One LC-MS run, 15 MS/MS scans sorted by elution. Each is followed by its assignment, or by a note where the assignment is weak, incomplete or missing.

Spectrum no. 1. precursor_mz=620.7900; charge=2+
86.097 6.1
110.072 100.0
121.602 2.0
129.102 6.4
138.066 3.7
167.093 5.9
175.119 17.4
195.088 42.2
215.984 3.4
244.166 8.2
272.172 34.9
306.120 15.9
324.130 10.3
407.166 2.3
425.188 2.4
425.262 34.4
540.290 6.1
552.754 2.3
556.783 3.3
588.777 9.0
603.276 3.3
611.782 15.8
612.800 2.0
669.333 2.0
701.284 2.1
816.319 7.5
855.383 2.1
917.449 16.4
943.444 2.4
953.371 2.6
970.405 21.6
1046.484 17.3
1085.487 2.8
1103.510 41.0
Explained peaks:
- 175.119: y1
- 425.262: y3
- 540.290: y4
- 669.333: y5
- 917.449: y7
- 1046.484: y8
- 1103.510: y9
- 195.088: b2
- 324.130: b3
- 701.284: b6
- 816.319: b7
- 953.371: b8
- 1085.487: y9-H2O
- 306.120: b3-H2O
- 407.166: b4-H2O
- 167.093: a2
- 611.782: precursor-H2O++
- 86.097: Imm-L/I
- 110.072: Imm-H
Ranked matches:
1) HGETFEDHLR | 50%
2) HGETFEDHIR | 50%

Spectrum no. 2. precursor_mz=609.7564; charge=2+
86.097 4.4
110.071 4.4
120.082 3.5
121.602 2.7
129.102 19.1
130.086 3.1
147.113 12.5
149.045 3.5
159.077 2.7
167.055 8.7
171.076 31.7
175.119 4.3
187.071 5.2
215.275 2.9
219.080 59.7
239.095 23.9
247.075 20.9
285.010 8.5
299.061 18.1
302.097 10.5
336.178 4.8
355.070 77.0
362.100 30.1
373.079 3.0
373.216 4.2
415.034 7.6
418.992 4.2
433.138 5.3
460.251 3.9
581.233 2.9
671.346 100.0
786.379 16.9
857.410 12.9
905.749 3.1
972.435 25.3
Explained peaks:
- 175.119: y1
- 373.216: y3
- 460.251: y4
- 671.346: y6
- 336.178: y6++
- 786.379: y7
- 857.410: y8
- 972.435: y9
- 247.075: b2
- 362.100: b3
- 433.138: b4
- 219.080: a2
- 159.077: int DA-CO
- 187.071: int DA
- 302.097: int DAD
Ranked matches:
1) DMDADPNSPTR | 99%
Bonds covered: 7 of 10; Order taken from the database: D1-M2, P6-N7, P9-T10

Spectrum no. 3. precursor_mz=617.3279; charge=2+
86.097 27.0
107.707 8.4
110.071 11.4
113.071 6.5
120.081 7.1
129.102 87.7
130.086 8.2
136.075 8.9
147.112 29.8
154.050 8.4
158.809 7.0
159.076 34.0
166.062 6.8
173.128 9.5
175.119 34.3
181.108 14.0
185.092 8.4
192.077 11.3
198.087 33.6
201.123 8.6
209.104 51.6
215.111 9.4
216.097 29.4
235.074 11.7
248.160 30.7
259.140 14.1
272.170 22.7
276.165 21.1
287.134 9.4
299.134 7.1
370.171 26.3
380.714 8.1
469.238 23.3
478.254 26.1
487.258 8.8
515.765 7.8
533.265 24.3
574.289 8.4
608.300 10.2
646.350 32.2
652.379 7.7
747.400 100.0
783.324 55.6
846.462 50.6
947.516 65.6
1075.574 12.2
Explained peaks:
- 175.119: y1
- 276.165: y2
- 533.265: y4
- 646.350: y5
- 747.400: y6
- 947.516: y8
- 1075.574: y10
- 159.076: b2
- 216.097: b3
- 287.134: b4
- 487.258: b6
- 259.140: y2-NH3
- 198.087: b3-H2O
- 469.238: b6-H2O
- 173.128: int SI-CO
- 201.123: int SI
- 86.097: Imm-L/I
Ranked matches:
1) ASGASITIQETR | 99%
Bonds covered: 8 of 11; Order taken from the database: A1-S2, S5-I6, Q9-E10

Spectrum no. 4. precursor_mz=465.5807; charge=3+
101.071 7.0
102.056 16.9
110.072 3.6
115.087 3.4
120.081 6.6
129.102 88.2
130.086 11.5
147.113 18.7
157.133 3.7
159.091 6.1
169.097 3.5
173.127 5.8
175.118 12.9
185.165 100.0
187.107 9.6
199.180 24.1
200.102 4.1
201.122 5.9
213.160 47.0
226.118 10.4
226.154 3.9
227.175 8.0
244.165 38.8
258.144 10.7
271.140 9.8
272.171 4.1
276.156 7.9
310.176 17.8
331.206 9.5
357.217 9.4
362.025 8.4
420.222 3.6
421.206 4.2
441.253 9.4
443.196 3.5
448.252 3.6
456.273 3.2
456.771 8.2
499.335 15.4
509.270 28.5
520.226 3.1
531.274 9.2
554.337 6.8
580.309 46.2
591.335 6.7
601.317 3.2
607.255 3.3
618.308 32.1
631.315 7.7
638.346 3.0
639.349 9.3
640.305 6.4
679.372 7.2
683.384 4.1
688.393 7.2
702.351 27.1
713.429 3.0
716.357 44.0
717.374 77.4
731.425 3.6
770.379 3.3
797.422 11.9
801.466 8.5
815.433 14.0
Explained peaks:
- 147.113: y1
- 310.176: y2
- 509.270: y4
- 580.309: y5
- 679.372: y6
- 716.357: b8
- 815.433: b9
- 129.102: y1-H2O
- 130.086: y1-NH3
- 420.222: y3-H2O
- 421.206: y3-NH3
- 169.097: b2-NH3
- 226.118: b3-NH3
- 797.422: b9-H2O
- 258.144: int GLS
- 271.140: int AAQ
- 101.071: Imm-Q
Ranked matches:
1) KGGLSTGDVAAQYK | 90%
Bonds covered: 5 of 13; Order taken from the database: K1-D8, A11-Q12

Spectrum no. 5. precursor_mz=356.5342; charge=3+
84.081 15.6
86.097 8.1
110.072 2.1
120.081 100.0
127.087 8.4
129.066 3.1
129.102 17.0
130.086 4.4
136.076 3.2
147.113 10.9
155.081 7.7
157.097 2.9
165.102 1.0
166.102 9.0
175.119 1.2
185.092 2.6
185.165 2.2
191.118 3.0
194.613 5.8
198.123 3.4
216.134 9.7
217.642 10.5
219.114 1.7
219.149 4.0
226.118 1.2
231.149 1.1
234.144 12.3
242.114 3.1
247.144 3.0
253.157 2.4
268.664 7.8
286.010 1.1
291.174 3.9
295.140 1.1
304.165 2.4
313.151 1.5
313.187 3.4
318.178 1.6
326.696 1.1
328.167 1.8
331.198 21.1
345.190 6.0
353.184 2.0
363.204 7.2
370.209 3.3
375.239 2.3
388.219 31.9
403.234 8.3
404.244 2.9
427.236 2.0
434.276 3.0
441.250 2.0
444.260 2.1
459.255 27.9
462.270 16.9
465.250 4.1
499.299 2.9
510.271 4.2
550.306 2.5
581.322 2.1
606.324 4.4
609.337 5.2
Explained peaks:
- 147.113: y1
- 234.144: y2
- 331.198: y3
- 166.102: y3++
- 388.219: y4
- 194.613: y4++
- 459.255: y5
- 606.324: y6
- 216.134: b2
- 363.204: b3
- 462.270: b4
- 609.337: b5
- 129.102: y1-H2O
- 130.086: y1-NH3
- 313.187: y3-H2O
- 157.097: y3-H2O++
- 370.209: y4-H2O
- 441.250: y5-H2O
- 198.123: b2-H2O
- 345.190: b3-H2O
- 444.260: b4-H2O
- 434.276: a4
- 127.087: int GP-CO
- 129.066: int AG
- 155.081: int GP
- 185.092: int PS
- 191.118: int FA-CO
- 219.114: int FA
- 219.149: int FV-CO
- 226.118: int AGP
- 242.114: int GPS
- 247.144: int FV
- 313.151: int AGPS
- 318.178: int VFA
- 375.239: int KFV
- 465.250: int FVFA
- 84.081: Imm-K-NH3
- 120.081: Imm-F
Ranked matches:
1) SKFVFAGPSK | 99%
Bonds covered: 8 of 9; Order taken from the database: S1-K2

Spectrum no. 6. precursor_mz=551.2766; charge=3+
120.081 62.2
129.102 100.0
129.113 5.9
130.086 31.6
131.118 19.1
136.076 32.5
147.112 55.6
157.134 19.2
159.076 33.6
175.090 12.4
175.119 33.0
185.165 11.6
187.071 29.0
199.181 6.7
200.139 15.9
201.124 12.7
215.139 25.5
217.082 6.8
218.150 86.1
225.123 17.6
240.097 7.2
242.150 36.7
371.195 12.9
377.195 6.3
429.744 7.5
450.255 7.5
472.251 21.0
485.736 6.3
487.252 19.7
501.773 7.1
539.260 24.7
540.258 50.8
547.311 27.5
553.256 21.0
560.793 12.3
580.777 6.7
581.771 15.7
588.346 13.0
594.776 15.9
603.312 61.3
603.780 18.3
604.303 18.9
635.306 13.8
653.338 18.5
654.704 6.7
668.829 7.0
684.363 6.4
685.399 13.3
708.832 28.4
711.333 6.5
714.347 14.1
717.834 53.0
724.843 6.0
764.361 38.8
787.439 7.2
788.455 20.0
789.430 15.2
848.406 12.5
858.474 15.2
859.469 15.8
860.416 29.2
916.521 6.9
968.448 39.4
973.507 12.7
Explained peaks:
- 147.112: y1
- 218.150: y2
- 547.311: y5
- 684.363: y6
- 371.195: y7++
- 764.361: b6
- 968.448: b8
- 553.256: b9++
- 603.780: b10++
- 717.834: b12++
- 129.102: y1-H2O
- 130.086: y1-NH3
- 200.139: y2-H2O
- 201.124: y2-NH3
- 594.776: b10-H2O++
- 708.832: b12-H2O++
- 120.081: Imm-F
- 129.113: Imm-R
- 136.076: Imm-Y
Ranked matches:
1) LRSEYDFGHTLDAK | 99%
Bonds covered: 7 of 13; Order taken from the database: L1-D6, L11-D12

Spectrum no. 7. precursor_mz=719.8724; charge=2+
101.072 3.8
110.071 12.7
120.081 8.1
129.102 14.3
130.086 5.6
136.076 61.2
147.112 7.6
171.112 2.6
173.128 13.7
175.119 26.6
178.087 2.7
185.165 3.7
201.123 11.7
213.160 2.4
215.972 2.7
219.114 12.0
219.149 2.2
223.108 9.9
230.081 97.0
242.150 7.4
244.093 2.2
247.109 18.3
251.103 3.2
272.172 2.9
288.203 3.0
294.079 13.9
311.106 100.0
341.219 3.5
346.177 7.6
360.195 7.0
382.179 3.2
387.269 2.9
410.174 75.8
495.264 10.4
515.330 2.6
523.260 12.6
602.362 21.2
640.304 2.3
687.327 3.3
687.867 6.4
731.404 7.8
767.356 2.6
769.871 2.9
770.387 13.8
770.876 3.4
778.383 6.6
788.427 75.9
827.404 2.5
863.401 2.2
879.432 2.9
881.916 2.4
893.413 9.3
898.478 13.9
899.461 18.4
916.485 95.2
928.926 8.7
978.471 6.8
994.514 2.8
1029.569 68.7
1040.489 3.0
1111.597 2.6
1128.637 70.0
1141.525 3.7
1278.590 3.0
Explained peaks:
- 175.119: y1
- 288.203: y2
- 387.269: y3
- 515.330: y5
- 602.362: y6
- 731.404: y7
- 788.427: y8
- 916.485: y9
- 1029.569: y10
- 1128.637: y11
- 311.106: b2
- 410.174: b3
- 523.260: b4
- 898.478: y9-H2O
- 899.461: y9-NH3
- 247.109: b2-CH4SO
- 346.177: b3-CH4SO
- 382.179: a3
- 495.264: a4
- 171.112: int AV
- 185.165: int VI-CO
- 213.160: int VI
- 242.150: int IQ
- 341.219: int VIQ
- 360.195: int M[Oxidation]VI
- 101.072: Imm-Q
- 136.076: Imm-Y
Ranked matches:
1) YM[Oxidation]VIQGESGAVIR | 99%
Bonds covered: 10 of 12; Order taken from the database: Y1-M2, G9-A10

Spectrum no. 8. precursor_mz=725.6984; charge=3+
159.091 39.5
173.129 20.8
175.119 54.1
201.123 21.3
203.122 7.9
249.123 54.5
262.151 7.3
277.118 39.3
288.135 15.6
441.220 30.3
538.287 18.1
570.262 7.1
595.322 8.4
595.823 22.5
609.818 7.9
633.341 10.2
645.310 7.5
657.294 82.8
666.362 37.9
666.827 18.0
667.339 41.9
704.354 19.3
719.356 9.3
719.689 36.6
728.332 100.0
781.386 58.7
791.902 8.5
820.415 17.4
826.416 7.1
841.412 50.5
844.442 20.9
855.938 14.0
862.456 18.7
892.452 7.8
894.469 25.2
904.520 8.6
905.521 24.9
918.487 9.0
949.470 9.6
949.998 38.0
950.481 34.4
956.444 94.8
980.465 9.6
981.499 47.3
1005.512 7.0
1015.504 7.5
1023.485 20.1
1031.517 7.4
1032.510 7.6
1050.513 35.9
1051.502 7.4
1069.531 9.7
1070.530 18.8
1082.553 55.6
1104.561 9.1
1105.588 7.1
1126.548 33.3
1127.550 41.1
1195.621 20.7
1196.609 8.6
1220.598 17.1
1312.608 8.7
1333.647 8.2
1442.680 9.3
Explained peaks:
- 175.119: y1
- 262.151: y2
- 666.362: y5
- 781.386: y6
- 894.469: y7
- 981.499: y8
- 1082.553: y9
- 1195.621: y10
- 791.902: y14++
- 855.938: y15++
- 949.998: y17++
- 277.118: b2
- 980.465: b9
- 1005.512: y18-H2O++
- 249.123: a2
- 719.689: precursor-H2O+++
Ranked matches:
1) FETSKSDGKLTSLDQYISR | 90%
Bonds covered: 11 of 18; Order taken from the database: F1-E2, T3-S4, S6-K9, Q15-I17

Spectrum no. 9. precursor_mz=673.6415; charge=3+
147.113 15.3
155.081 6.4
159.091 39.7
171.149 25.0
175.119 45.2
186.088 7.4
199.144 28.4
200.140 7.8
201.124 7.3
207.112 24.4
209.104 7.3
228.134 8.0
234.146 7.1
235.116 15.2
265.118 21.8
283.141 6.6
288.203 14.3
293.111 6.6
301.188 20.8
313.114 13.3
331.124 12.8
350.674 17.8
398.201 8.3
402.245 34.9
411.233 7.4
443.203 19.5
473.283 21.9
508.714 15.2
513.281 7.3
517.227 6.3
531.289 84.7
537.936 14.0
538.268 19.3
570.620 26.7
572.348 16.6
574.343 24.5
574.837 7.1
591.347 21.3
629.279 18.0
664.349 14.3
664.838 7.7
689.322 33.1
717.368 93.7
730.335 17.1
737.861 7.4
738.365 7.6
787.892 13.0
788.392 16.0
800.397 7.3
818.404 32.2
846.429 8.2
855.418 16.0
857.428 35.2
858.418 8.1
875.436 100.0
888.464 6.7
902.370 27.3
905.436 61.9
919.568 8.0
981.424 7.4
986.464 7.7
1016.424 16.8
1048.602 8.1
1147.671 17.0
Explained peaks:
- 175.119: y1
- 288.203: y2
- 402.245: y3
- 531.289: y4
- 717.368: y5
- 818.404: y6
- 875.436: y7
- 443.203: b4
- 629.279: b5
- 730.335: b6
- 902.370: b8
- 1016.424: b9
- 508.714: b9++
- 513.281: y4-H2O
- 350.674: y5-NH3++
- 800.397: y6-H2O
- 857.428: y7-H2O
- 858.418: y7-NH3
- 986.464: y8-NH3
- 207.112: a2
- 186.088: int QG
- 200.140: int NL-CO
- 209.104: int AH
- 228.134: int NL
- 159.091: Imm-W
Ranked matches:
1) YAAHWTGDNQGTWENLR | 99%
Bonds covered: 12 of 16; Order taken from the database: Y1-H4, G7-D8

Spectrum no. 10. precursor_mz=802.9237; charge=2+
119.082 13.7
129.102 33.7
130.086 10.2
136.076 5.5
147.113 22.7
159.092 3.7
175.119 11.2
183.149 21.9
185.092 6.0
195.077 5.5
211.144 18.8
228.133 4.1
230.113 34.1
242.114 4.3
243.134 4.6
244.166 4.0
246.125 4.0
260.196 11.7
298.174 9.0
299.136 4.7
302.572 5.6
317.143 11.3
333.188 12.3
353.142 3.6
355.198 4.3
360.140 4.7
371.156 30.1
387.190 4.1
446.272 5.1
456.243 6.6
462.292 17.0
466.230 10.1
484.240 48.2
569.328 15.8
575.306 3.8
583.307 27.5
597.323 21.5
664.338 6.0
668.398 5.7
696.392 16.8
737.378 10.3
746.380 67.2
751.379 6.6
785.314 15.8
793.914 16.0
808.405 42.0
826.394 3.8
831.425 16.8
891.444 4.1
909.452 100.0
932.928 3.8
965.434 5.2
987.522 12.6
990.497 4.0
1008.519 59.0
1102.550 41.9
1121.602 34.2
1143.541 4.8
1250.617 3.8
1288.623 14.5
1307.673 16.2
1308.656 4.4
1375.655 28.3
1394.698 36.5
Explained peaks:
- 147.113: y1
- 260.196: y2
- 462.292: y4
- 751.379: y7
- 808.405: y8
- 909.452: y9
- 1008.519: y10
- 1121.602: y11
- 1307.673: y13
- 1394.698: y14
- 746.380: y15++
- 211.144: b2
- 298.174: b3
- 355.198: b4
- 484.240: b5
- 597.323: b6
- 696.392: b7
- 1143.541: b12
- 129.102: y1-H2O
- 130.086: y1-NH3
- 891.444: y9-H2O
- 737.378: y15-H2O++
- 466.230: b5-H2O
- 183.149: a2
- 456.243: a5
- 569.328: a6
- 668.398: a7
- 793.914: precursor-H2O++
- 185.092: int PS
- 242.114: int PSG
- 243.134: int EL
- 371.156: int PSGE
- 583.307: int PSGELV
Ranked matches:
1) LPSGELVTGSSDTTLK | 99%
Bonds covered: 12 of 15; Order taken from the database: S10-D12

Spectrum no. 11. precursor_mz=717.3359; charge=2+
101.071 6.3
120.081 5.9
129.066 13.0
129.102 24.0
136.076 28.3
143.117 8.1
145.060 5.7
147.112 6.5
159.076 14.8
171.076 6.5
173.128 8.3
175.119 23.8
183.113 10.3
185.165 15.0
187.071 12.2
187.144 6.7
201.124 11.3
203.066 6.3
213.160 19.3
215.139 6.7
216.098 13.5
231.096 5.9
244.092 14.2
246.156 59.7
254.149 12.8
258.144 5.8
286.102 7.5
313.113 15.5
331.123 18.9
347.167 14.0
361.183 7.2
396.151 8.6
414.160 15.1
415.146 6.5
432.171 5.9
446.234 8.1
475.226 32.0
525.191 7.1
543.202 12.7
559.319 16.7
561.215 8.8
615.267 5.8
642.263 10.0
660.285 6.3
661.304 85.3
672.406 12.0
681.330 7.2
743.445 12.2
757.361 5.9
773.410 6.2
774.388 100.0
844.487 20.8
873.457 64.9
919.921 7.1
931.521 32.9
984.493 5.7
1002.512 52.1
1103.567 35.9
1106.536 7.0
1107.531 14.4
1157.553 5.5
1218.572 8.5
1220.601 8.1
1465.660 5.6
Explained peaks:
- 175.119: y1
- 246.156: y2
- 361.183: y3
- 475.226: y4
- 661.304: y5
- 774.388: y6
- 873.457: y7
- 1218.572: y10
- 129.066: b2
- 216.098: b3
- 331.123: b4
- 432.171: b5
- 561.215: b6
- 660.285: b7
- 757.361: y6-NH3
- 984.493: y8-H2O
- 313.113: b4-H2O
- 414.160: b5-H2O
- 543.202: b6-H2O
- 101.071: a2
- 145.060: int GS
- 159.076: int DA-CO
- 185.165: int VL-CO
- 187.071: int DA
- 203.066: int SD
- 213.160: int VL
- 231.096: int TE
Ranked matches:
1) AGSDTEVLWNDAR | 99%
Bonds covered: 11 of 12; Order taken from the database: A1-G2

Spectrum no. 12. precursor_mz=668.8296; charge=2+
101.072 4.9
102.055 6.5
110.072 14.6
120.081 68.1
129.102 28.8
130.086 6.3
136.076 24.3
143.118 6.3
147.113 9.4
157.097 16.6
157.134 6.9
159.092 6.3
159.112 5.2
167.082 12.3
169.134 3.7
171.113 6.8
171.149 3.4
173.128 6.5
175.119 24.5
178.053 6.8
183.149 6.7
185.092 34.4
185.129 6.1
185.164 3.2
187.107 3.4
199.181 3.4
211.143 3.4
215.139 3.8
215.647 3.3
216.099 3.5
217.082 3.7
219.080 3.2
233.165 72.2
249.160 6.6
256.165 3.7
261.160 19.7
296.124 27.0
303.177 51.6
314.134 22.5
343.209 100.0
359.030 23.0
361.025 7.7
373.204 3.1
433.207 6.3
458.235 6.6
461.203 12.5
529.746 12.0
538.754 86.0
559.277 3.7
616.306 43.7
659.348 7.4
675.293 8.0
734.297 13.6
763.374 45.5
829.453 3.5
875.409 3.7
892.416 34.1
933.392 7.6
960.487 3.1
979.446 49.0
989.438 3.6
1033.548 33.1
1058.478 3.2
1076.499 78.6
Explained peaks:
- 175.119: y1
- 343.209: y3
- 458.235: y4
- 559.277: y5
- 616.306: y6
- 763.374: y7
- 892.416: y8
- 979.446: y9
- 1076.499: y10
- 538.754: y10++
- 261.160: b2
- 529.746: y10-H2O++
- 233.165: a2
- 157.097: int PS-CO
- 167.082: int PS-H2O
- 183.149: int LP-CO
- 185.092: int PS
- 211.143: int LP
- 217.082: int SE
- 296.124: int PSE-H2O
- 314.134: int PSE
- 461.203: int PSEF
- 102.055: Imm-E
- 120.081: Imm-F
Ranked matches:
1) FLPSEFGTDPAR | 99%
Bonds covered: 9 of 11; Order taken from the database: F1-L2, P10-A11

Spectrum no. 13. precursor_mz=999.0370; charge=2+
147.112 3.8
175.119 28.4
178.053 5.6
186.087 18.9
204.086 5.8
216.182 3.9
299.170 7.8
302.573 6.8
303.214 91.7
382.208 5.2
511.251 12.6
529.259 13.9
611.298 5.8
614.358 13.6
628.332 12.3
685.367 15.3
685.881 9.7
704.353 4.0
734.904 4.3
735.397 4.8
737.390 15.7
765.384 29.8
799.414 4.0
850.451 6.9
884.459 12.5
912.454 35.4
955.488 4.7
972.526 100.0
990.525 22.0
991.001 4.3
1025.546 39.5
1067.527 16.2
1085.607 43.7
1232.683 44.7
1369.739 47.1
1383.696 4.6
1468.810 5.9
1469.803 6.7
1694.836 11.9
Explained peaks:
- 175.119: y1
- 303.214: y2
- 614.358: y5
- 972.526: y8
- 1085.607: y9
- 1232.683: y10
- 1369.739: y11
- 685.367: y11++
- 1468.810: y12
- 734.904: y12++
- 799.414: y13++
- 186.087: b2
- 299.170: b3
- 529.259: b5
- 628.332: b6
- 765.384: b7
- 912.454: b8
- 1025.546: b9
- 1383.696: b12
- 1694.836: b15
- 955.488: y8-NH3
- 382.208: b4-H2O
- 511.251: b5-H2O
- 611.298: b6-NH3
- 737.390: a7
- 884.459: a8
- 990.525: precursor-NH3++
- 1469.803: y12 13C
Ranked matches:
1) ANITEVHFLPFNPVDKR | 99%
Bonds covered: 11 of 16; Order taken from the database: A1-N2, P10-N12, P13-D15

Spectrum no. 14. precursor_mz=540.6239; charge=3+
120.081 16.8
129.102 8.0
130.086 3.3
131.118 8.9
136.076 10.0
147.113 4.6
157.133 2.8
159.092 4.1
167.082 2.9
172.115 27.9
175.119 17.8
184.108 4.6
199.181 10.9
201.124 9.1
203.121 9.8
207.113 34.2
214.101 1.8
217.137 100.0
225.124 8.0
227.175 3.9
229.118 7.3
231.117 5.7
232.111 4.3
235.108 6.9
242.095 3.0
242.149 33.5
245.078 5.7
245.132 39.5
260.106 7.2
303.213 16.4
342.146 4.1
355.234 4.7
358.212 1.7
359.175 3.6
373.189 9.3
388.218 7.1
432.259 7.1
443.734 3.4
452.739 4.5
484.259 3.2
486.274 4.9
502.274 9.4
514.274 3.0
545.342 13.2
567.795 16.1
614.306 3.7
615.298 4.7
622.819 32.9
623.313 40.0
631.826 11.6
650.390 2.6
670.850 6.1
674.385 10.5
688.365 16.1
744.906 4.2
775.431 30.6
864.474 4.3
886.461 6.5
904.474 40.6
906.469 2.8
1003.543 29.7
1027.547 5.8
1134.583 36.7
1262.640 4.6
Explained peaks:
- 175.119: y1
- 303.213: y2
- 432.259: y3
- 545.342: y4
- 674.385: y5
- 775.431: y6
- 388.218: y6++
- 904.474: y7
- 452.739: y7++
- 1003.543: y8
- 502.274: y8++
- 1134.583: y9
- 567.795: y9++
- 1262.640: y10
- 631.826: y10++
- 688.365: y11++
- 744.906: y12++
- 245.132: b2
- 358.212: b3
- 486.274: b4
- 886.461: y7-H2O
- 443.734: y7-H2O++
- 622.819: y10-H2O++
- 623.313: y10-NH3++
- 217.137: a2
- 199.181: int LI-CO
- 201.124: int VE-CO
- 203.121: int MV-CO
- 227.175: int LI
- 229.118: int VE
- 231.117: int MV
- 232.111: int QM-CO
- 242.149: int IQ
- 260.106: int QM
- 355.234: int LIQ
- 359.175: int QMV
- 373.189: int IQM
Ranked matches:
1) MLIQMVETELEKR | 99%
Bonds covered: 12 of 12; Order taken from the database: none

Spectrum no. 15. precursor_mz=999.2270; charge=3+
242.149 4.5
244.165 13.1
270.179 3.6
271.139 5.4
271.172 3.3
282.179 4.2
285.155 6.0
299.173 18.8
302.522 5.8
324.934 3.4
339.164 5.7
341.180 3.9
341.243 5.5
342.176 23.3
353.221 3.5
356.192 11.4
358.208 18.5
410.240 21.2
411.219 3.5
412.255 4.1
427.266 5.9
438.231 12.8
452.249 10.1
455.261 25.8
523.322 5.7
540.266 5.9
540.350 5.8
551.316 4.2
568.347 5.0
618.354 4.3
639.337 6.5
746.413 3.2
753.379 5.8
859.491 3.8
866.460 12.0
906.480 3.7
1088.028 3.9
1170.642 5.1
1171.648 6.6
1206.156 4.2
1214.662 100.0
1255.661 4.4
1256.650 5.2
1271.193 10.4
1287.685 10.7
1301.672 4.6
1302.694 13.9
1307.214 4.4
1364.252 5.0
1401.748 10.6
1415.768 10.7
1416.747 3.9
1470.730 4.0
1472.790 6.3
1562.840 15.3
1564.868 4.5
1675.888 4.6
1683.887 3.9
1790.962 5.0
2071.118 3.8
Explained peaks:
- 244.165: y2
- 358.208: y3
- 618.354: y5
- 746.413: y6
- 859.491: y7
- 1287.685: y11
- 1415.768: y12
- 1562.840: y13
- 1214.662: y21++
- 1271.193: y22++
- 270.179: b3
- 455.261: b5
- 568.347: b6
- 341.180: y3-NH3
- 1206.156: y21-NH3++
- 438.231: b5-NH3
- 551.316: b6-NH3
- 1302.694: b13-H2O
- 1416.747: b14-NH3
- 427.266: a5
- 540.350: a6
- 242.149: int IQ
- 271.139: int GVN
- 282.179: int AIP
- 285.155: int VNA
- 342.176: int GVNA
- 411.219: int PAIE
- 540.266: int PAIEE
Ranked matches:
1) IGVNAIPAIEEVNIFKDDVVIQFLNPK | 90%
Bonds covered: 11 of 26; Order taken from the database: I1-V3, N4-A5, P7-I14, D17-V20, F23-L24, P26-K27

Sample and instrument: Proteins were proteolysed with trypsin. Data were collected on Q Exactive HF.